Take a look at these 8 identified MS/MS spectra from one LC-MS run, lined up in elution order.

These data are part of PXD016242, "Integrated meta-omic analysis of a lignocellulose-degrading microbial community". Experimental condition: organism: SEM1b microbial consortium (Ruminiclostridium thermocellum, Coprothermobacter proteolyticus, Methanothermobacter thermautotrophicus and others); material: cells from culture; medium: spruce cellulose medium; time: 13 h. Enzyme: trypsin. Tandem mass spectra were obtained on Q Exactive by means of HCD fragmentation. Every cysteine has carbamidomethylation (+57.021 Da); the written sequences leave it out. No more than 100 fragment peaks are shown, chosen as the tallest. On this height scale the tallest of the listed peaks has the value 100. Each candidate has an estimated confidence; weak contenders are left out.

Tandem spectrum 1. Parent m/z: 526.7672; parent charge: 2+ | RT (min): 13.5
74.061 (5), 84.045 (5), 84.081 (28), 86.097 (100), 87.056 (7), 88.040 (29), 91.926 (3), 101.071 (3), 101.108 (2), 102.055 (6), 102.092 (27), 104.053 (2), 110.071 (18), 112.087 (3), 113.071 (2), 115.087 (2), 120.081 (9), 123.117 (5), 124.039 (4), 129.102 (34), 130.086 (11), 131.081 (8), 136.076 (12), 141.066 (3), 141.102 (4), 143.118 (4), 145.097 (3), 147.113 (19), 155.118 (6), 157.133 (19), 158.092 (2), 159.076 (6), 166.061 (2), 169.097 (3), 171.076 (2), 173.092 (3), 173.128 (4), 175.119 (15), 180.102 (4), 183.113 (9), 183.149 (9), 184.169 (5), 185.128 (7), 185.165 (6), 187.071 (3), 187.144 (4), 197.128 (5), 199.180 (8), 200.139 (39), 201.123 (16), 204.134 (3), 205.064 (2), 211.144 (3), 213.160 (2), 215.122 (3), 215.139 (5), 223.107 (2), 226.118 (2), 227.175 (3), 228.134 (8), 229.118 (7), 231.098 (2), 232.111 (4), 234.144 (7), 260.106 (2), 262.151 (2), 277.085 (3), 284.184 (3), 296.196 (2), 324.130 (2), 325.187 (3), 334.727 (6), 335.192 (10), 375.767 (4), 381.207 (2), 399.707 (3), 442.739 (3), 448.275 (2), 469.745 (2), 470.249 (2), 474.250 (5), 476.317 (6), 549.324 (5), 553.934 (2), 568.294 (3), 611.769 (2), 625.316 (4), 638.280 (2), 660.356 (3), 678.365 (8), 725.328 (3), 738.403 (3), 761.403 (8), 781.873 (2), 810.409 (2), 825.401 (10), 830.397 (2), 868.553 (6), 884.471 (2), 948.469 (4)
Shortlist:
1. NLM(+15.99)ETITSK (99%)
Precursor mass error: -2.0 ppm
Share of listed intensity explained: 44%
Taxon: Acetivibrio thermocellus
Annotated peaks: 86.097 -> imm L/I | 200.139 -> a2 | 129.102 -> y1-H2O | 84.081 -> imm K-NH3 | 147.113 -> y1 | 130.086 -> y1-NH3 | 335.192 -> y3 | 825.401 -> y7 | 761.403 -> y7-CH4SO | 678.365 -> y6 | 228.134 -> b2 | 234.144 -> y2 | 87.056 -> a1 | 102.055 -> imm E | 549.324 -> y5 | 74.061 -> imm T | 84.045 -> imm E-H2O | 660.356 -> y6-H2O | 448.275 -> y4 | 101.108 -> imm K | 469.745 -> y8²⁺ | 104.053 -> imm M

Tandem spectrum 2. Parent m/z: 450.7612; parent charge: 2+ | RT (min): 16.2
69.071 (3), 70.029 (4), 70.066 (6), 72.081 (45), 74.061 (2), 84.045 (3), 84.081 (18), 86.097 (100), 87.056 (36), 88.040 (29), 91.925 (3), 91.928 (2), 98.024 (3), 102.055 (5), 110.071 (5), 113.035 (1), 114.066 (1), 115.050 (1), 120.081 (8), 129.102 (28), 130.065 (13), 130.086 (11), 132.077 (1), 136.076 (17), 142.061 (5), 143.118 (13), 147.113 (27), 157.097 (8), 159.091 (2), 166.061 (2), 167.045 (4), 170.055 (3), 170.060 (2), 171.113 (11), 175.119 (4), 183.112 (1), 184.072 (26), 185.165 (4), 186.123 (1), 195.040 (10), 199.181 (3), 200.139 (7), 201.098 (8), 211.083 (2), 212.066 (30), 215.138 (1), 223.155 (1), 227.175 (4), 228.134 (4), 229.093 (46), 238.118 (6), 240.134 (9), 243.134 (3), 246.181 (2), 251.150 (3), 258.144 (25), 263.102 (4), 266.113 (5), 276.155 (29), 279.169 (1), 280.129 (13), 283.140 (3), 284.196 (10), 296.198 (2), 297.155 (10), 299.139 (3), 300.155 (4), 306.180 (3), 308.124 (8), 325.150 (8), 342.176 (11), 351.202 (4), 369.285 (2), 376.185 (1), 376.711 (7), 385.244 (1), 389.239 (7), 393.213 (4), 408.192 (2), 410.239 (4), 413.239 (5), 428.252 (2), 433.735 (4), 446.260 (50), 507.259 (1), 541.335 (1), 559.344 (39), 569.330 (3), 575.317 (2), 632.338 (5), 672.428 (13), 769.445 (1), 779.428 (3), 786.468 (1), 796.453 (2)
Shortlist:
1. NNIIGIEK (99%)
Precursor mass error: +0.2 ppm
Share of listed intensity explained: 63%
Taxon: Acetivibrio thermocellus
Annotated peaks: 86.097 -> imm L/I | 446.260 -> y4 | 229.093 -> b2 | 559.344 -> y5 | 87.056 -> a1 | 212.066 -> b2-NH3 | 276.155 -> y2 | 129.102 -> y1-H2O | 147.113 -> y1 | 258.144 -> y2-H2O | 84.081 -> imm K-NH3 | 672.428 -> y6 | 143.118 -> int. IG-CO | 171.113 -> int. IG | 342.176 -> b3 | 130.086 -> y1-NH3 | 284.196 -> int. IIG | 325.150 -> b3-NH3 | 201.098 -> a2 | 200.139 -> int. NI-CO | 389.239 -> y3 | 413.239 -> int. IGIE | 102.055 -> imm E | 228.134 -> int. NI | 300.155 -> int. GIE | 227.175 -> int. II | 199.181 -> int. II-CO | 243.134 -> int. IE | 84.045 -> imm E-H2O | 211.083 -> b2-H2O | 428.252 -> y4-H2O | 541.335 -> y5-H2O | 769.445 -> y7-NH3 | 215.138 -> int. IE-CO | 786.468 -> y7

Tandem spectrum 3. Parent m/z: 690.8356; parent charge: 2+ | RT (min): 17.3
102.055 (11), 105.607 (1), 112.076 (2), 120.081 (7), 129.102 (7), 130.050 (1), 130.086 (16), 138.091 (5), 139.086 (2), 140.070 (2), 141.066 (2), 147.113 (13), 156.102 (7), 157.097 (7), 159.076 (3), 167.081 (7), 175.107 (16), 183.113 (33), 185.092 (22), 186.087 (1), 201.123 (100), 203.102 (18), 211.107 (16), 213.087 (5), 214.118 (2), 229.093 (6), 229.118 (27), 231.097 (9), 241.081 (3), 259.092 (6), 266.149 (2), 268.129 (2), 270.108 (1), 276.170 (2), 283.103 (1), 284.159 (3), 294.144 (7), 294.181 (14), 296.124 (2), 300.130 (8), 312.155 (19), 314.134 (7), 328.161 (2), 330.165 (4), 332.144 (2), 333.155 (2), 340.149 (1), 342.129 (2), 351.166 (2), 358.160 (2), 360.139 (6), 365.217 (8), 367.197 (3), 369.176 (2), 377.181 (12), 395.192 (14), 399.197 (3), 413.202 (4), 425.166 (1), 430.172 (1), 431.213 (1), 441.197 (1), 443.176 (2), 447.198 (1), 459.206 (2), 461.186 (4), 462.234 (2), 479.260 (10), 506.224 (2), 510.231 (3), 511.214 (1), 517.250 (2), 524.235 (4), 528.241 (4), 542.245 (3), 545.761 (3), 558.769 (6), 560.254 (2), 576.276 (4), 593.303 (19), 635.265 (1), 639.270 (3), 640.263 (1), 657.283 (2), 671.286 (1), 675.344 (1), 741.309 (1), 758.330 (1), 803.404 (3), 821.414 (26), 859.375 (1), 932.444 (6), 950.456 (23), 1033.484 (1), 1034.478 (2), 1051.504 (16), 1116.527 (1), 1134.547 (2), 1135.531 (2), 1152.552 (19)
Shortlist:
1. EVTTEEVNNAFK (99%)
Precursor mass error: -0.2 ppm
Share of listed intensity explained: 76%
Taxon: Coprothermobacter proteolyticus
Annotated peaks: 201.123 -> a2 | 229.118 -> b2 | 821.414 -> y7 | 950.456 -> y8 | 185.092 -> int. TT-H2O | 1152.552 -> y10 | 593.303 -> y5 | 312.155 -> b3-H2O | 203.102 -> int. TT | 130.086 -> y1-NH3 | 211.107 -> b2-H2O | 1051.504 -> y9 | 175.107 -> int. TT-CO | 294.181 -> y2 | 147.113 -> y1 | 102.055 -> a1 | 479.260 -> y4 | 231.097 -> int. TE | 365.217 -> y3 | 300.130 -> int. NNA | 314.134 -> int. TTE-H2O | 120.081 -> imm F | 129.102 -> y1-H2O | 259.092 -> int. EE | 229.093 -> int. NN | 932.444 -> y8-H2O | 360.139 -> int. TEE | 213.087 -> int. TE-H2O | 576.276 -> y5-NH3 | 413.202 -> b4-H2O | 461.186 -> int. TTEE | 330.165 -> b3 | 399.197 -> int. VNNA | 241.081 -> int. EE-H2O | 803.404 -> y7-H2O | 542.245 -> b5-H2O | 462.234 -> y4-NH3 | 332.144 -> int. TTE | 358.160 -> int. EEV | 1135.531 -> y10-NH3 | 328.161 -> int. VNN | 560.254 -> b5 | 276.170 -> y2-H2O | 1034.478 -> y9-NH3 | 459.206 -> int. TEEV | 333.155 -> int. NAF | 1134.547 -> y10-H2O | 342.129 -> int. TEE-H2O | 214.118 -> int. VN | 517.250 -> y9-H2O²⁺ | 675.344 -> y6-NH3 | 340.149 -> int. EEV-H2O | 186.087 -> int. NA | 447.198 -> int. NNAF | 1033.484 -> y9-H2O | 671.286 -> b6-H2O | 431.213 -> b4

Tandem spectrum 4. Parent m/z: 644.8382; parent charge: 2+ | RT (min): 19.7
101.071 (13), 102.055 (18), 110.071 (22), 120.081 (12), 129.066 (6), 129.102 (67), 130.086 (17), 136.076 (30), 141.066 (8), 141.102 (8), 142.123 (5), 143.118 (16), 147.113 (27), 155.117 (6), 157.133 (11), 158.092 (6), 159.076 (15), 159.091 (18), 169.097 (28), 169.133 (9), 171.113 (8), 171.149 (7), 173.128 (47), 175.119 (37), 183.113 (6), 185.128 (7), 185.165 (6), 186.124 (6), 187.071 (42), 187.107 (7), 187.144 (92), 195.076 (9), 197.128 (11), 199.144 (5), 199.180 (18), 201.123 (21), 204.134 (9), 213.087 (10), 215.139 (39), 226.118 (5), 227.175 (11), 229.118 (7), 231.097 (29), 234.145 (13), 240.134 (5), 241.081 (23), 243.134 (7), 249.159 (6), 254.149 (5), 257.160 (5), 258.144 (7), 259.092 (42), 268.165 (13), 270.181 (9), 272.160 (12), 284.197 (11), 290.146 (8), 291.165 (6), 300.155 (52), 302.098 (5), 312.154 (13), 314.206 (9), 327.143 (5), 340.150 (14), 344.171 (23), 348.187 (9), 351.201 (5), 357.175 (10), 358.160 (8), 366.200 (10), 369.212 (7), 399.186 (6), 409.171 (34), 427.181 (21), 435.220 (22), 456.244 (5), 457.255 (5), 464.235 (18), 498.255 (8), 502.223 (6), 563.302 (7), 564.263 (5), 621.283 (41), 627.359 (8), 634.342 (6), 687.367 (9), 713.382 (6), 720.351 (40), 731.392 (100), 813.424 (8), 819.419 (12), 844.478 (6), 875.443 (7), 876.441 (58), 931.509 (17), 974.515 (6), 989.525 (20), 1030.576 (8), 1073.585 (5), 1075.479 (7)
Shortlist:
1. EEVSIPAVTESK (99%)
Precursor mass error: +4.7 ppm
Share of listed intensity explained: 31%
Taxon: Coprothermobacter proteolyticus
Annotated peaks: 731.392 -> y7 | 129.102 -> y1-H2O | 259.092 -> b2 | 231.097 -> a2 | 147.113 -> y1 | 241.081 -> b2-H2O | 427.181 -> b4-H2O | 102.055 -> a1 | 464.235 -> y4 | 931.509 -> y9 | 130.086 -> y1-NH3 | 340.150 -> b3-H2O | 268.165 -> int. PAV | 234.145 -> y2 | 272.160 -> int. AVT | 366.200 -> y7²⁺ | 358.160 -> b3 | 498.255 -> int. PAVTE | 1030.576 -> y10 | 369.212 -> int. SIPA | 563.302 -> y5 | 713.382 -> y7-H2O | 634.342 -> y6 | 844.478 -> y8 | 457.255 -> y9-H2O²⁺ | 254.149 -> int. AVT-H2O

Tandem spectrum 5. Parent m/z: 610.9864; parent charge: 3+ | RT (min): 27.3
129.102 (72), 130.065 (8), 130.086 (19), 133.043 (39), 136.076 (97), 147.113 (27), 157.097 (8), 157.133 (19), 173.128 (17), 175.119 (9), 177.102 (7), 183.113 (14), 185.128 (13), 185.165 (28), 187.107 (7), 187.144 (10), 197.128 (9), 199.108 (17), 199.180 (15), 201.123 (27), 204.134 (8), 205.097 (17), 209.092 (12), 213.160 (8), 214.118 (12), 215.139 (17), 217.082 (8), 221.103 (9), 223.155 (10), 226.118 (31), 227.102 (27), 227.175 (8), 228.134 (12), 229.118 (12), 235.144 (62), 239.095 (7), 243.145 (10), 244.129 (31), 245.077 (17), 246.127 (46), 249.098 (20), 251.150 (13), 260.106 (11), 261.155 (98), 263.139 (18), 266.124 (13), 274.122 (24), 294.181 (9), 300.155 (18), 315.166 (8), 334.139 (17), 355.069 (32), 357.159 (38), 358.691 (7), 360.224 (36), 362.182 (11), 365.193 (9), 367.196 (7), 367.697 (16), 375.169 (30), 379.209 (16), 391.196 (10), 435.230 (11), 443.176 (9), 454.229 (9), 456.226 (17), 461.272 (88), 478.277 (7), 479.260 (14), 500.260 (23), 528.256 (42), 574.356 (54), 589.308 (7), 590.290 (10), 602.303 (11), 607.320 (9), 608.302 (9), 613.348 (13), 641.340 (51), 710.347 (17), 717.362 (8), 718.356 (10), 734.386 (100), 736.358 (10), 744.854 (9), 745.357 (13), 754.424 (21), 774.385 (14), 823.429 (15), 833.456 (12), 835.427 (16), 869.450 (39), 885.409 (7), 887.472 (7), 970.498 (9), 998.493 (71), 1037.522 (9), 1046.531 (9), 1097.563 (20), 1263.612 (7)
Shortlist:
1. YVQHILDEVCITVNK (99%)
Precursor mass error: +1.5 ppm
Share of listed intensity explained: 73%
Taxon: Acetivibrio thermocellus
Annotated peaks: 734.386 -> y6 | 261.155 -> y2 | 136.076 -> imm Y | 461.272 -> y4 | 129.102 -> y1-H2O | 998.493 -> b8 | 235.144 -> a2 | 574.356 -> y5 | 641.340 -> b5 | 246.127 -> int. CI-CO | 528.256 -> b4 | 869.450 -> b7 | 133.043 -> imm C(cam) | 357.159 -> int. CIT-H2O | 360.224 -> y3 | 244.129 -> y2-NH3 | 375.169 -> int. CIT | 147.113 -> y1 | 201.123 -> int. TV | 274.122 -> int. CI | 500.260 -> a4 | 754.424 -> b6 | 1097.563 -> b9 | 130.086 -> y1-NH3 | 263.139 -> b2 | 173.128 -> int. TV-CO | 245.077 -> int. DE | 215.139 -> int. IT | 379.209 -> int. QHI | 367.697 -> y6²⁺ | 199.180 -> int. IL-CO | 479.260 -> int. HILD | 183.113 -> int. TV-H2O | 613.348 -> a5 | 251.150 -> int. HI | 266.124 -> int. QH | 228.134 -> int. VQ | 229.118 -> int. LD | 833.456 -> y7 | 214.118 -> int. VN | 260.106 -> int. VC | 435.230 -> b7²⁺ | 243.145 -> y2-H2O | 187.144 -> int. IT-CO | 391.196 -> b3 | 736.358 -> b12²⁺ | 223.155 -> int. HI-CO | 970.498 -> a8 | 365.193 -> int. VQH | 197.128 -> int. IT-H2O | 717.362 -> y6-NH3 | 227.175 -> int. IL | 217.082 -> int. DE-CO | 315.166 -> int. TVN | 358.691 -> y6-H2O²⁺ | 478.277 -> int. VQHI

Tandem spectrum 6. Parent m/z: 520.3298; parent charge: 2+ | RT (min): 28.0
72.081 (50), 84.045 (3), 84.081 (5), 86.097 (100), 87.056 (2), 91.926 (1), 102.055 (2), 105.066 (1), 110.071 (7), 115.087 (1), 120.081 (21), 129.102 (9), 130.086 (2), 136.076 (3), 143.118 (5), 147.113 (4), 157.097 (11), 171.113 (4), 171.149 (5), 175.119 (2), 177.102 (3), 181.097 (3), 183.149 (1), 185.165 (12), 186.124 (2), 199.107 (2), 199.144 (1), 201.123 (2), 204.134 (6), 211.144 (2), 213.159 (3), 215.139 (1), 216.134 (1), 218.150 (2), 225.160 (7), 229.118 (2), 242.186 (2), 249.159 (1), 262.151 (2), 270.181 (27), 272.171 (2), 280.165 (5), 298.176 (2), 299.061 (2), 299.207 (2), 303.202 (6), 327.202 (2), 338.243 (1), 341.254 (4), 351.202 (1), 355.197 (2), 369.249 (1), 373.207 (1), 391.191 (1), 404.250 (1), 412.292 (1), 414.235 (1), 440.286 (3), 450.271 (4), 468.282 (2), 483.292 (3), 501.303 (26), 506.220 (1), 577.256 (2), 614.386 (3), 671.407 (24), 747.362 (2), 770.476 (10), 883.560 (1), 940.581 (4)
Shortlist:
1. VGLVGLPTVGK (99%)
Precursor mass error: +1.3 ppm
Share of listed intensity explained: 78%
Taxon: Tepidanaerobacter acetatoxydans
Annotated peaks: 86.097 -> imm L/I | 72.081 -> imm V | 270.181 -> b3 | 501.303 -> y5 | 671.407 -> y7 | 185.165 -> int. LV-CO | 157.097 -> b2 | 770.476 -> y8 | 129.102 -> a2 | 204.134 -> y2 | 303.202 -> y3 | 84.081 -> imm K-NH3 | 143.118 -> int. GL-CO | 280.165 -> int. PTV-H2O | 171.113 -> int. GL | 147.113 -> y1 | 341.254 -> a4 | 940.581 -> y10 | 181.097 -> int. PT-H2O | 483.292 -> y5-H2O | 614.386 -> y6 | 213.159 -> int. LV | 327.202 -> y7-H2O²⁺ | 199.107 -> int. PT | 298.176 -> int. PTV | 242.186 -> a3 | 211.144 -> int. LP | 130.086 -> y1-NH3 | 355.197 -> int. PTVG | 201.123 -> int. TV | 186.124 -> y2-H2O | 183.149 -> int. LP-CO | 404.250 -> y4 | 883.560 -> y9 | 369.249 -> b4

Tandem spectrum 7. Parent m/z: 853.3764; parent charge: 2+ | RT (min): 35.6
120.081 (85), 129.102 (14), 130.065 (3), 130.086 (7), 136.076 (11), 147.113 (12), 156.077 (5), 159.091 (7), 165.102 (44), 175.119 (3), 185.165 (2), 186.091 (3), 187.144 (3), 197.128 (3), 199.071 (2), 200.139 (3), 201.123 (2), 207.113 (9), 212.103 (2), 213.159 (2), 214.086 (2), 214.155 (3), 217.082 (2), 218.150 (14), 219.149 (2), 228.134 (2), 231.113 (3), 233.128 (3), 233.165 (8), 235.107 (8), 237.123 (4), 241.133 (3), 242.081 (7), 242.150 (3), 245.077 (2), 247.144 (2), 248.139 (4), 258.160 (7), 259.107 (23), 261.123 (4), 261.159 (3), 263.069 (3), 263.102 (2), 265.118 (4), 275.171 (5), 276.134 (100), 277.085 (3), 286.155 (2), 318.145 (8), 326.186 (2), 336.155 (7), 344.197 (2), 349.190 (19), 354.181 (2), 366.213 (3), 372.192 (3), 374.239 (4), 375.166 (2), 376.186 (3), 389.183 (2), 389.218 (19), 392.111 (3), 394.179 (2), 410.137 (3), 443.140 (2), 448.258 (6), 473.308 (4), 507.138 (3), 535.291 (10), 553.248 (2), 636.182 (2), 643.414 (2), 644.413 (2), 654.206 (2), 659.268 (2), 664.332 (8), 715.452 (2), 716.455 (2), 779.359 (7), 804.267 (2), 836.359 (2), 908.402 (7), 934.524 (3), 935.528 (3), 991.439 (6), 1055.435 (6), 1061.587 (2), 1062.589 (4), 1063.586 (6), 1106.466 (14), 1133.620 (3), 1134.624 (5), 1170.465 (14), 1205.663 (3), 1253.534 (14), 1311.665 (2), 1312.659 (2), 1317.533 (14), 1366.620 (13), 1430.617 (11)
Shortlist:
1. FQLFDM(+15.99)EDESVMAK (99%)
Precursor mass error: +0.4 ppm
Share of listed intensity explained: 68%
Taxon: Coprothermobacter proteolyticus
Annotated peaks: 276.134 -> b2 | 120.081 -> imm F | 259.107 -> b2-NH3 | 389.218 -> b3 | 349.190 -> y3 | 218.150 -> y2 | 129.102 -> y1-H2O | 1253.534 -> y11-CH4SO | 1106.466 -> y10-CH4SO | 1170.465 -> y10 | 1317.533 -> y11 | 1366.620 -> y12-CH4SO | 147.113 -> y1 | 1430.617 -> y12 | 535.291 -> y5 | 235.107 -> int. FD-CO | 233.165 -> int. LF-CO | 664.332 -> y6 | 908.402 -> y8 | 130.086 -> y1-NH3 | 779.359 -> y7 | 991.439 -> y9-CH4SO | 448.258 -> y4 | 1055.435 -> y9 | 248.139 -> a2 | 392.111 -> int. DM(+15.99)E | 507.138 -> int. DM(+15.99)ED | 263.069 -> int. DM(+15.99) | 372.192 -> b3-NH3 | 261.159 -> int. LF | 214.155 -> int. QL-CO | 200.139 -> y2-H2O | 242.150 -> int. QL | 277.085 -> int. M(+15.99)E | 376.186 -> int. LFD | 410.137 -> int. FDM(+15.99) | 201.123 -> y2-NH3 | 199.071 -> int. ES-H2O | 263.102 -> int. FD | 217.082 -> int. ES | 245.077 -> int. ED | 659.268 -> y11²⁺ | 389.183 -> int. SVMA

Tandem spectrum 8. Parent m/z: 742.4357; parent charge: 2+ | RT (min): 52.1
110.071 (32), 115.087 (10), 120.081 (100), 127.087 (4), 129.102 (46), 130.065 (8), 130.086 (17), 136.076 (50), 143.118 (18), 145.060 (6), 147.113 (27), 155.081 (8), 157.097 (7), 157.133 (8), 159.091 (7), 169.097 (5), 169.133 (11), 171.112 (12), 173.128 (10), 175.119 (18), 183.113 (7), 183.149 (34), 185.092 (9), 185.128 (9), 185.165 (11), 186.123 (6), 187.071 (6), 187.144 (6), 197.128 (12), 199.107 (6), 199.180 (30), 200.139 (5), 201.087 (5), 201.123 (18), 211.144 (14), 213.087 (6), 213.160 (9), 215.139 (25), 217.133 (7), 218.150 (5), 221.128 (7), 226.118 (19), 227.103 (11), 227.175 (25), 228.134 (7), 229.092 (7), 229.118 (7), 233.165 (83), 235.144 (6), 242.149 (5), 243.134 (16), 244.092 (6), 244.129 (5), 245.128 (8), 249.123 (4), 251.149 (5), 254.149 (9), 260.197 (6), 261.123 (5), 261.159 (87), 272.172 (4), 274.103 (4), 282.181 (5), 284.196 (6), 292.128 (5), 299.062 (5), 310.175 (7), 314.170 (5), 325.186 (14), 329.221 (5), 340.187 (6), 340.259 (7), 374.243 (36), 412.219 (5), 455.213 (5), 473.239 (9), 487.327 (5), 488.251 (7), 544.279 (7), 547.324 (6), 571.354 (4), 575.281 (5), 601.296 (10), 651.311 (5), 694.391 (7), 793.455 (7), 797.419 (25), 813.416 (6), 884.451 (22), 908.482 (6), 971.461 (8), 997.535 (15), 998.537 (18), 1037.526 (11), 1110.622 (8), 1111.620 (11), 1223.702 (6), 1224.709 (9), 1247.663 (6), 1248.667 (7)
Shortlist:
1. FIIILSPVGAYYK (99%)
Precursor mass error: +5.5 ppm
Share of listed intensity explained: 48%
Taxon: Acetivibrio thermocellus
Annotated peaks: 120.081 -> imm F | 261.159 -> b2 | 233.165 -> a2 | 136.076 -> imm Y | 129.102 -> y1-H2O | 374.243 -> b3 | 147.113 -> y1 | 797.419 -> y7 | 884.451 -> y8 | 998.537 -> y9 13C | 130.086 -> y1-NH3 | 997.535 -> y9 | 325.186 -> int. PVGA | 601.296 -> y5 | 254.149 -> int. PVG | 473.239 -> y3 | 1110.622 -> y10 | 228.134 -> int. VGA | 340.259 -> int. III | 544.279 -> y4 | 310.175 -> y2 | 488.251 -> int. PVGAY | 1223.702 -> y11 | 292.128 -> int. GAY | 487.327 -> b4 | 651.311 -> int. PVGAYY